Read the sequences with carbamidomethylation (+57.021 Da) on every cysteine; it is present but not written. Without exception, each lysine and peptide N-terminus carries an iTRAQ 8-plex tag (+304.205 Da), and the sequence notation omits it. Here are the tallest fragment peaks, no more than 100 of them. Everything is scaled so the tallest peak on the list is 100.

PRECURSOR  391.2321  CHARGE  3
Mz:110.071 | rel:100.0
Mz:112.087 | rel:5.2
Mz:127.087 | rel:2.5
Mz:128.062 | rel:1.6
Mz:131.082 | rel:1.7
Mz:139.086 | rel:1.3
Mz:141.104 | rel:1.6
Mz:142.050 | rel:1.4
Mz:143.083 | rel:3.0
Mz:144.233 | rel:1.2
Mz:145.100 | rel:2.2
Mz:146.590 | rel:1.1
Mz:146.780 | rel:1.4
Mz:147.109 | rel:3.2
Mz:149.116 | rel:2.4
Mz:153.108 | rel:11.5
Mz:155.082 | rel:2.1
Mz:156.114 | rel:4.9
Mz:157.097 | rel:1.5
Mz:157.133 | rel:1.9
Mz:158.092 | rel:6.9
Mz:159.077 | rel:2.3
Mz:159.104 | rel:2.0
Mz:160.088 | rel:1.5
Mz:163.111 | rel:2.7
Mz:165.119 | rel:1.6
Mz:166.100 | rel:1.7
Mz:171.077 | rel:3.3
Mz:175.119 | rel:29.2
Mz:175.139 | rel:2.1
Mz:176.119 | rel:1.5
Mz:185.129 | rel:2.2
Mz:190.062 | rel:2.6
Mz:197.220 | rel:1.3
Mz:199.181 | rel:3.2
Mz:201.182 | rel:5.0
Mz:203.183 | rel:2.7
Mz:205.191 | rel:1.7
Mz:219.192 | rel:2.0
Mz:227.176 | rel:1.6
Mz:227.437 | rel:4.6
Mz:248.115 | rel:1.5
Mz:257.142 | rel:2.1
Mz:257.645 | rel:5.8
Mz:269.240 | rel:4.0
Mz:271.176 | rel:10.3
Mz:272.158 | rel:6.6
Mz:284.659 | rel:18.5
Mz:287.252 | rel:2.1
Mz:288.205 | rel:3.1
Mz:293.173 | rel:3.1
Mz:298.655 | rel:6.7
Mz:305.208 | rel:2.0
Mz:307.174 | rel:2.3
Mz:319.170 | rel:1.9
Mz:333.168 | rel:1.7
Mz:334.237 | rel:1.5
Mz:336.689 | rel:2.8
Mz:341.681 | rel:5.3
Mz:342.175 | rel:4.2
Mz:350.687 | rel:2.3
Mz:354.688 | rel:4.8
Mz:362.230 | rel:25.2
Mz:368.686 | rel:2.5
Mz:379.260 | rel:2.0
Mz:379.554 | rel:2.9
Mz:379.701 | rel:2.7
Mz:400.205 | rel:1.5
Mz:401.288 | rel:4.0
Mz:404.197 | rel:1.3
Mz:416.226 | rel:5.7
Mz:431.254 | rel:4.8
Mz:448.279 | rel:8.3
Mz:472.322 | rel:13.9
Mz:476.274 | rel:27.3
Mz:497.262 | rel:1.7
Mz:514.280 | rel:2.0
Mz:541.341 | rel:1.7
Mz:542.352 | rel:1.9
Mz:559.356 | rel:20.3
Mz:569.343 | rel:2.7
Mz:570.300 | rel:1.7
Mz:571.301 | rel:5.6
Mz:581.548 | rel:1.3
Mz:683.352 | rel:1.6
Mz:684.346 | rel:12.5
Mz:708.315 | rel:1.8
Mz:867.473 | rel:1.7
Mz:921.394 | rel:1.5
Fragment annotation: y_1 (175.119); y_2 (288.205); y_3 (401.288); y_4 (472.322); y_5 (559.356); b_1 (362.230); b_2 (476.274); b_3++ (307.174); b_4++ (350.687); y_1-NH3 (158.092); y_2-NH3 (271.176); y_5-H2O (541.341); b_3-NH3++ (298.655); b_4-NH3 (683.352); b_4-H2O++ (341.681); b_4-NH3++ (342.175); b_6-NH3 (867.473); a_1 (334.237); a_2 (448.279); internal SA-CO (131.082); internal AL-CO (157.133); internal SA (159.077); internal AL (185.129); internal LL-CO (199.181); internal LL (227.176); internal SAL (272.158); immonium H (110.071); immonium R-NH3 (112.087)
Putative peptide: GNHSALLR [near certain]
Mass error: -2.7 ppm
Share of listed intensity explained: 62%
Bond coverage: 7 of 7
Order not fixed by the main ion series: none

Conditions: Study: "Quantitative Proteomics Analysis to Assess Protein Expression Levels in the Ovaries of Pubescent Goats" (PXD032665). The biological source of the sample is Capra hircus. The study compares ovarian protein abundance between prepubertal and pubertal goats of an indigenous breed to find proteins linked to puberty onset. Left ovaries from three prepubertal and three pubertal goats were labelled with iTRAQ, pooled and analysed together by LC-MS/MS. Sample conditions: strain: Anhui white goat; material: ovary; itraq mix: prepubertal and pubertal ovaries. Proteins were subjected to digestion with trypsin. The spectra were recorded on Q Exactive HF.